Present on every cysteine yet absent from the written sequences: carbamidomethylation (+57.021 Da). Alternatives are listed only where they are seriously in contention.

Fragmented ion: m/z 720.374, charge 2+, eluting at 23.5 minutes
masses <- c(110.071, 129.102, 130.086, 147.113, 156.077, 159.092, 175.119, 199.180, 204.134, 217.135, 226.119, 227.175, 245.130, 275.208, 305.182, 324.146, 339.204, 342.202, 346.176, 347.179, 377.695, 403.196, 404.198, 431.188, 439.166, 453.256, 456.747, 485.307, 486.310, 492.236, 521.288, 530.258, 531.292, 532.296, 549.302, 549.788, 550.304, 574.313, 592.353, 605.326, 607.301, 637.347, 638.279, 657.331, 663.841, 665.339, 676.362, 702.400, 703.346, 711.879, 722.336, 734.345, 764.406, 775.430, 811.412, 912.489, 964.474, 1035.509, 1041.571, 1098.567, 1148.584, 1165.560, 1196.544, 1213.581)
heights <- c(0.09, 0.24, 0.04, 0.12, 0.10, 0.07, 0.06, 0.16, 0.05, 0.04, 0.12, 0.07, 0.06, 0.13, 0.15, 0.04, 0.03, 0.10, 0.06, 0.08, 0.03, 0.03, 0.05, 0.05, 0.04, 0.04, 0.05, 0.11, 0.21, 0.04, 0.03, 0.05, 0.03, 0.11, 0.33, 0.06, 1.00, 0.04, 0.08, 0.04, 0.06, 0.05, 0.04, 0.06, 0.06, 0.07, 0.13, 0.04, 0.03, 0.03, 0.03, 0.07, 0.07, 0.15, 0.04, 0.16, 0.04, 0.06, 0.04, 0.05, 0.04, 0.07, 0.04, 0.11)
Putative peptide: KYIATAYVVSSTH
Match confidence: 90%
Formula: C66H102N16O20 | Intensity explained: 7% | Bonds covered: 6 of 12 | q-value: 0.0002 | Protein match: Uridylate-specific endoribonuclease (ENDOU, A6QLQ8) | Protein's organism: Bos taurus | Precursor neutral mass: 1438.733 Da | Order not shown by the fragments: K1-Y2, T5-V8, S10-T12
Identified fragments: H immonium (110.071), y1 (156.077), y4 (431.188), y5 (530.258), y9 (964.474), y10 (1035.509), y11 (1148.584)

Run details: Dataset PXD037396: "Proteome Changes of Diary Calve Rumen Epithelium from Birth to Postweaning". Species sampled: Bos taurus. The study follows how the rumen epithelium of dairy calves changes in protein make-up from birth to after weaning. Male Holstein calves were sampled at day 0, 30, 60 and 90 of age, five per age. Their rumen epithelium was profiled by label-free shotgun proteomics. Conditions of this sample: strain: Holstein; material: rumen epithelium. The peptides result from digestion with trypsin. Instrument: Q Exactive HF; fragmentation: HCD.